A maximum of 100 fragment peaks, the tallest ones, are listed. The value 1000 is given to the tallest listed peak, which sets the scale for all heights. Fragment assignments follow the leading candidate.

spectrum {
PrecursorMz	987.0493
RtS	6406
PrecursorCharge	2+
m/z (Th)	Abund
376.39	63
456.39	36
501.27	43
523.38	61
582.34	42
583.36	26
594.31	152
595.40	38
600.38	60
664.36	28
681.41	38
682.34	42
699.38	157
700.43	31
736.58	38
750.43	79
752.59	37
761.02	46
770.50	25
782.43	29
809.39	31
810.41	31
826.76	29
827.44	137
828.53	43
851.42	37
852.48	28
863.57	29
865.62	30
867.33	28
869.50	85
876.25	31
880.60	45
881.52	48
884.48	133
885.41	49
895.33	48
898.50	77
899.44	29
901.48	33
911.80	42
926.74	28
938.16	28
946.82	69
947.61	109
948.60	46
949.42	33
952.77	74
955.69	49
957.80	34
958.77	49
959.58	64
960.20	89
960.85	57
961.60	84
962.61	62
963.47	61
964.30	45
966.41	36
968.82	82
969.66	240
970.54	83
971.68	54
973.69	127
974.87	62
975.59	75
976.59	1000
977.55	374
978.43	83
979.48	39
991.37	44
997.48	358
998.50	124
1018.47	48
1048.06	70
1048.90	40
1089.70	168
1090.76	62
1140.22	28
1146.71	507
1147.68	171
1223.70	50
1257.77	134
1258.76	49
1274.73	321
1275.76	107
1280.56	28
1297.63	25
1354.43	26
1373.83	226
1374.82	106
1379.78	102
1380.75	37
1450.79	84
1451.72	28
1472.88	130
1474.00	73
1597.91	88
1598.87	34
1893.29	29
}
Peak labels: 376.39 y1, 523.38 y2, 594.31 y3, 750.43 y5, 976.59 y7, 1089.70 y8, 1146.71 y9, 1274.73 y10, 1373.83 y11, 1472.88 y12, 865.62 y15++, 501.27 b5, 600.38 b6, 699.38 b7, 827.44 b8, 884.48 b9, 997.48 b10, 1223.70 b12, 1280.56 b13, 1379.78 b14, 1450.79 b15, 1597.91 b16, 959.58 y7-NH3, 1257.77 y10-NH3, 582.34 b6-H2O, 681.41 b7-H2O, 682.34 b7-NH3, 809.39 b8-H2O, 810.41 b8-NH3, 595.40 y3 isotope, 700.43 b7 isotope, 828.53 b8 isotope, 885.41 b9 isotope, 977.55 y7 isotope, 998.50 b10 isotope, 1090.76 y8 isotope, 1147.68 y9 isotope, 1258.76 y10-NH3 isotope, 1275.76 y10 isotope, 1374.82 y11 isotope, 1380.75 b14 isotope, 1451.72 b15 isotope, 1474.00 y12 isotope, 1598.87 b16 isotope
Top hit: DQSAVVVQGLPEGVAFK(tmt)
Conf.: 0.99
Other possibilities: none close
Mass error: +0.4 ppm; Share of listed intensity explained: 66%; Bonds covered: 12 of 16; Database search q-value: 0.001; Source protein: General transcription factor II-I (GTF2I, P78347); Organism: Homo sapiens

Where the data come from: Sample source (organism): Homo sapiens. Conditions of this sample: material: GFP-trap pulldown from cultured cells; treatment: GFP-trap pull-down; method: TMT 10plex, high-pH fractionated, SPS-MS3, Proteome Discoverer result file. Enzyme: trypsin. Which fragmentation method? CID. Fragment masses are of low resolution, good to about 0.5 m/z.